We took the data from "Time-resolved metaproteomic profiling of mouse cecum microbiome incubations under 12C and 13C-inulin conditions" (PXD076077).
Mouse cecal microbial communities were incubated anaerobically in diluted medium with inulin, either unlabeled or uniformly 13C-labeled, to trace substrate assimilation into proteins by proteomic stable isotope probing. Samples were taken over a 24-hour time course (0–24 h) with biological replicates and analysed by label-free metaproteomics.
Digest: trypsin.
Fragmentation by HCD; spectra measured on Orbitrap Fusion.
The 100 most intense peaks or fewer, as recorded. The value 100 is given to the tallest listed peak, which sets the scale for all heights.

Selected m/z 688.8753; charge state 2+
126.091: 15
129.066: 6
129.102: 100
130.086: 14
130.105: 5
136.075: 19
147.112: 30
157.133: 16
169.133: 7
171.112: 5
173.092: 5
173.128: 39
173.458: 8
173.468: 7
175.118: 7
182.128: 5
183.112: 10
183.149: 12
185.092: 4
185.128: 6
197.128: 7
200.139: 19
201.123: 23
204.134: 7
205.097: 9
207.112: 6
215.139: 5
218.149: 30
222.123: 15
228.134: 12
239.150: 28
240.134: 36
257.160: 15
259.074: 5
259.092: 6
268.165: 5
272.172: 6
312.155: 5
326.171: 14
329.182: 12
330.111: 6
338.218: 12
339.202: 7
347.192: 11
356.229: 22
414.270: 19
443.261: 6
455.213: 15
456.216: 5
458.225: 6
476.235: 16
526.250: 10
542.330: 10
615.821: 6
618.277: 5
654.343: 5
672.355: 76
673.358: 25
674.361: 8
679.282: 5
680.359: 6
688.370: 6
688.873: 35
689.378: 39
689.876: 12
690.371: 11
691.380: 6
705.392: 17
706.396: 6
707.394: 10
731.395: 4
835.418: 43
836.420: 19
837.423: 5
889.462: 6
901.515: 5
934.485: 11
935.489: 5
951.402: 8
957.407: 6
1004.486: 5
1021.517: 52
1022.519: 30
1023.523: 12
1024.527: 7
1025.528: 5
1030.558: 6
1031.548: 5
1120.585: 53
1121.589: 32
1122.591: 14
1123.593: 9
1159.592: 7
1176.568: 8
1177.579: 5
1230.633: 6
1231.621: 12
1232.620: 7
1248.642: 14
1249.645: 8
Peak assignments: 147.112 y1+, 218.149 y2+, 347.192 y3+, 476.235 y4+, 672.355 y6+, 835.418 y7+, 934.485 y8+, 1021.517 y9+, 1120.585 y10+, 1248.642 y11+, 257.160 b2+, 356.229 b3+, 443.261 b4+, 542.330 b5+, 705.392 b6+, 901.515 b8+, 1030.558 b9+, 1159.592 b10+, 1230.633 b11+, 615.821 b11++, 129.102 y1-H2O+, 130.086 y1-NH3+, 200.139 y2-H2O+, 201.123 y2-NH3+, 329.182 y3-H2O+, 458.225 y4-H2O+, 654.343 y6-H2O+, 1004.486 y9-NH3+, 1231.621 y11-NH3+, 239.150 b2-H2O+, 240.134 b2-NH3+, 338.218 b3-H2O+, 339.202 b3-NH3+, 680.359 parent-NH3++, 688.873 parent++, 169.133 PV-CO internal, 197.128 PV internal, 228.134 QV internal, 259.092 EE internal, 326.171 PVE internal, 455.213 PVEE internal, 526.250 PVEEA internal, 136.075 imm(Y), 130.105 y1-H2O+ iso1, 456.216 PVEE internal iso1, 673.358 y6+ iso1, 674.361 y6+ iso2, 689.378 parent++ iso1, 689.876 parent++ iso2, 690.371 parent++ iso3, 706.396 b6+ iso1, 836.420 y7+ iso1, 837.423 y7+ iso2, 935.489 y8+ iso1, 1022.519 y9+ iso1, 1023.523 y9+ iso2, 1024.527 y9+ iso3, 1121.589 y10+ iso1, 1122.591 y10+ iso2, 1123.593 y10+ iso3, 1232.620 y11-NH3+ iso1, 1249.645 y11+ iso1
Peptide: KQVSVYPVEEAK - confident
PTMs: none
Formula: C62H101N15O20
Theoretical neutral mass: 1375.7347 Da
Mass error: +1.0 ppm
Explained intensity: 78%
Bond coverage: 10 of 11
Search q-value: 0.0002
Neutral mass: 1375.736 Da
Likely also present: TVATDGTTSEPLGK [z=2] - 204.134 y2+, 414.270 y4+, 731.395 y7+, 889.462 y9+, 1176.568 y12+